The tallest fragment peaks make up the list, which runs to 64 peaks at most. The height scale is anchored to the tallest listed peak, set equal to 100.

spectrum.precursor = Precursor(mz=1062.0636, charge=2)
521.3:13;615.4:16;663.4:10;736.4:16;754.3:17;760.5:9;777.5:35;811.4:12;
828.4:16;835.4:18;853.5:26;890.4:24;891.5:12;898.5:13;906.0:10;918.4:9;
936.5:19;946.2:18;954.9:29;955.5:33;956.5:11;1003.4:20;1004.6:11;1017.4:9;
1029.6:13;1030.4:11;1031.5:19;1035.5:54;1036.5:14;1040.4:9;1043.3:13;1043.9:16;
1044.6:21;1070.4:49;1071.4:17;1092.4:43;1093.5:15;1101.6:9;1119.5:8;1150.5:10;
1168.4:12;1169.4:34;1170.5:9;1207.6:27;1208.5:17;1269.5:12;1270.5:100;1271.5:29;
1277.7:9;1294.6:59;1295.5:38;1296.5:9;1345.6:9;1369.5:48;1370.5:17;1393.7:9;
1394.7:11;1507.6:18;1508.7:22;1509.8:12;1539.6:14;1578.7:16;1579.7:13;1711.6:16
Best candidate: AGLAVGDGLVTVN(deam)GYDVFNLK [98%]
Mods: deamidation on N13; Theoretical neutral mass: 2122.0946 Da; Precursor error: +8.5 ppm; Backbone bonds with an ion: 10 of 20; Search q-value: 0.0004; Measured neutral mass: 2122.113 Da; Residues the ladder does not order: A1-A4, G6-D7, G8-L9, Y15-V17, F18-K21
Assigned peaks: 521.3 is y4; 736.4 is b9-18; 754.3 is b9; 835.4 is b10-18; 853.5 is b10; 898.5 is y7; 906.0 is y17^2; 936.5 is b11-18; 955.5 is y8; 956.5 is y8 13C; 1035.5 is b12-18; 1036.5 is b12-18 13C; 1070.4 is y9; 1071.4 is y9 13C; 1150.5 is b13-18; 1168.4 is b13; 1169.4 is y10; 1170.5 is y10 13C; 1207.6 is b14-18; 1270.5 is y11; 1271.5 is y11 13C; 1369.5 is y12; 1539.6 is y14; 1711.6 is y16

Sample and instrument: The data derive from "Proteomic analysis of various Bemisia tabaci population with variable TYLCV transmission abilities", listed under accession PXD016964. The biological material was derived from Bemisia tabaci. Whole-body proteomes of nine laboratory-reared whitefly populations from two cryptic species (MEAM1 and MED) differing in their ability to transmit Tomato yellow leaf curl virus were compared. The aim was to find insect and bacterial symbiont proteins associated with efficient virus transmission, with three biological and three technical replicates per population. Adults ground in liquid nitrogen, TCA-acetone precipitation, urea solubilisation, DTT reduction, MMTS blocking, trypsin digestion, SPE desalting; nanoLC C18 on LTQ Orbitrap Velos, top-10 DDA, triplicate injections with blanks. Proteins were cut into peptides with trypsin. Data were collected on LTQ Orbitrap Velos. Fragment tolerance: 0.5 m/z.